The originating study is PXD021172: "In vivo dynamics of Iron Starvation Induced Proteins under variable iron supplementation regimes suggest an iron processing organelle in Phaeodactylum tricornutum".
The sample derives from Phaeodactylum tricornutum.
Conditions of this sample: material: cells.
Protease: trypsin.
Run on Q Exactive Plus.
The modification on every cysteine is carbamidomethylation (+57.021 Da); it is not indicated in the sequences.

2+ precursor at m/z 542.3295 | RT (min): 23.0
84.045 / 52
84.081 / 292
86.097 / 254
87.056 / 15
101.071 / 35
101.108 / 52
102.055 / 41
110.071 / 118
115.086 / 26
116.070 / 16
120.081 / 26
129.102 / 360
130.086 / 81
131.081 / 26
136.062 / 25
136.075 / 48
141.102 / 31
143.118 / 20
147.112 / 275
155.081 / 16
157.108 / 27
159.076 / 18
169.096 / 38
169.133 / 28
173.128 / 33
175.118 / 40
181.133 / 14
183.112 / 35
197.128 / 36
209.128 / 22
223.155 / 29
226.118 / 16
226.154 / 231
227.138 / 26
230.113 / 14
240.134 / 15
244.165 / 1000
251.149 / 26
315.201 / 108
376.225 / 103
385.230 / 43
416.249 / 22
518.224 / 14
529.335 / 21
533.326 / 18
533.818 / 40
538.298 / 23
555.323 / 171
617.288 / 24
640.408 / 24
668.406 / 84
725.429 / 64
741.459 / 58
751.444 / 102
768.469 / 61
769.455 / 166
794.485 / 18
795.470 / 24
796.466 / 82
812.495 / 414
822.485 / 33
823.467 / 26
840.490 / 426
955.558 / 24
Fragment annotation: y1+ +K = 147.112; y2+ +P = 244.165; y3+ +A = 315.201; y4+ +T = 416.249; y5+ +I = 529.335; b5+ = 555.323; b6+ +I = 668.406; b7+ +T = 769.455; b7++ = 385.230; b8+ +A = 840.490; y1-H2O+ = 129.102; y1-NH3+ = 130.086; y2-H2O+ = 226.154; y2-NH3+ = 227.138; b5-NH3+ = 538.298; b7-H2O+ = 751.444; b7-H2O++ = 376.225; b8-H2O+ = 822.485; b8-NH3+ = 823.467; a6+ = 640.408; a7+ = 741.459; a8+ = 812.495; p-H2O++ = 533.326; p-NH3++ = 533.818; int(AP-CO) = 141.102; int(AP) = 169.096; Imm-E-H2O = 84.045; Imm-K-NH3 = 84.081; Imm-L/I = 86.097; Imm-K = 101.108; Imm-E = 102.055
Best candidate: RVLGEITAPK
Confidence: confident, 99%
PTMs: none | Chemical formula: C48H86N14O14 | Calculated mass: 1082.6448 Da | Error: -0.3 ppm | Backbone bonds with an ion: 5 of 9 | Protein match: Coatomer subunit alpha (PHATRDRAFT_21929, B7G4Z7) | Location: 504-513 | Taxon: Phaeodactylum tricornutum | Residues whose order the peaks leave open: R1-E5